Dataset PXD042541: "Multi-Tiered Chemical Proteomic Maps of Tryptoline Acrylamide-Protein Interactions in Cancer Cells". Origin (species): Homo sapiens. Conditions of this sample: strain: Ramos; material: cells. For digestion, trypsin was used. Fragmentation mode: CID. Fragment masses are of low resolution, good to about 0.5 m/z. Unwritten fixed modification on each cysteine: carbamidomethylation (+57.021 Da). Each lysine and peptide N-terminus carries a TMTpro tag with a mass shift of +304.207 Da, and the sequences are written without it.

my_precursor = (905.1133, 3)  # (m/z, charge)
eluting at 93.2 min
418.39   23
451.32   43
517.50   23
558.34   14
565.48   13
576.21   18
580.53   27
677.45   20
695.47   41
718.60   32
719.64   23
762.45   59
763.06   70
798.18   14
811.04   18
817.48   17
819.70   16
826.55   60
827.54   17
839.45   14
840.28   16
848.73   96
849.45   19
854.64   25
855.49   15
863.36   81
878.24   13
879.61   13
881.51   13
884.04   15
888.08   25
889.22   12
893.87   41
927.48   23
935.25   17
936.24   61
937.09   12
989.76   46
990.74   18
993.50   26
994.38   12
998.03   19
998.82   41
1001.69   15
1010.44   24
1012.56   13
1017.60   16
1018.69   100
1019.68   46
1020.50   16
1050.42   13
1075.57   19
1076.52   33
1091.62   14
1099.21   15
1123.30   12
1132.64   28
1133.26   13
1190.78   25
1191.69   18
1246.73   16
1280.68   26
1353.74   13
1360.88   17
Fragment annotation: y1 +K at 451.32; y2 +E at 580.53; y3 +D at 695.47; y4 +M at 826.55; y5 +Y at 989.76; y6 +S at 1076.52; y7 +N at 1190.78; y8 +Y at 1353.74; y11(2+) +PMN at 848.73; y17(2+) at 1099.21; b1 +L at 418.39; b2 +V at 517.50; b6 at 817.48; b8 +SN at 1018.69; b9(2+) +P at 558.34; b10 +M at 1246.73; b11 +N at 1360.88; b12(2+) +Y at 762.45; b13(2+) +N at 819.70; b14(2+) +S at 863.36; b16(2+) +YM at 1010.44; b18-18(2+) at 1123.30; y3-18 or y8(2+) at 677.45; y4 13C at 827.54; y5 13C at 990.74; b8 13C at 1019.68; y7 13C at 1191.69
Likeliest peptide: LVGGGESNPMNYNSYMDEK - very strong
Molecular formula: C104[13C]14H183N25[15N]4O39S2 | Precursor mass error: +5.9 ppm | Matched intensity: 54% | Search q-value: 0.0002 | Taxon: Homo sapiens | Measured neutral mass: 2712.318 Da